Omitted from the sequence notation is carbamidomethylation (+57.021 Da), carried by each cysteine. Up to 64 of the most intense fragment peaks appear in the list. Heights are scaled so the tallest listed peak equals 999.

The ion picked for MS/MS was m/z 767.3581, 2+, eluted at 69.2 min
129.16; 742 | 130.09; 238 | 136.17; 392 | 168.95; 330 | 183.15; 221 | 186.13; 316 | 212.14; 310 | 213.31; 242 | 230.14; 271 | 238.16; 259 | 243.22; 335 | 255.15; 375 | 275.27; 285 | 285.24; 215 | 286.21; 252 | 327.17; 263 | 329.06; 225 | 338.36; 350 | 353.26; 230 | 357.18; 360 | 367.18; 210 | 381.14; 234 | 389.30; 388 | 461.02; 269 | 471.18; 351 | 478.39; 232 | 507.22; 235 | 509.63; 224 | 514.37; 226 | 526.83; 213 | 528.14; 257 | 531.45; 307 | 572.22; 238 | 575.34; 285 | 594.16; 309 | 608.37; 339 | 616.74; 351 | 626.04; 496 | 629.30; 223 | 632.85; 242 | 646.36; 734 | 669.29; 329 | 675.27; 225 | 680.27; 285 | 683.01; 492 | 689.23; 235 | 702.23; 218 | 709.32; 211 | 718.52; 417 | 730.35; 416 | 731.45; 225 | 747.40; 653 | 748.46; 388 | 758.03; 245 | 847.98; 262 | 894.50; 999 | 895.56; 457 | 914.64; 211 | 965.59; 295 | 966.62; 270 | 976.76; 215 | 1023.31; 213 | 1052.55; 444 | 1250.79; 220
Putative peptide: ANS[Phospho]ESAFTGSLNKK 98%
Calculated mass: 1532.6872 Da | From protein: Guanine nucleotide exchange factor LTE1 (LTE1, P07866) | Position in protein: 1026-1039 | Order not fixed by the main ion series: A1-N2, S3-E4, G9-L11
Annotated peaks:
- y1-H2O, 129.16
- b2-NH3, 168.95
- b2, 186.13
- b3-H3PO4, 255.15
- y2, 275.27
- y3, 389.30
- b5-H3PO4, 471.18
- y10²⁺, 526.83
- y12-H3PO4²⁺, 626.04
- y6-NH3, 629.30
- y6, 646.36
- y12²⁺, 675.27
- y13-H3PO4²⁺, 683.01
- b7-H3PO4, 689.23
- prec-H3PO4²⁺, 718.52
- y7, 747.40
- y7 isotope, 748.46
- y8, 894.50
- y8 isotope, 895.56
- y9, 965.59
- y10, 1052.55

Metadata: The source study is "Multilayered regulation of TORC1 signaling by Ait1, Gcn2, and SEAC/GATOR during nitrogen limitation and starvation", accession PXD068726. Organism: Saccharomyces cerevisiae. The digest was prepared with trypsin. Acquired on Orbitrap Fusion Lumos. The fragment scans are low resolution (about ±0.5 m/z).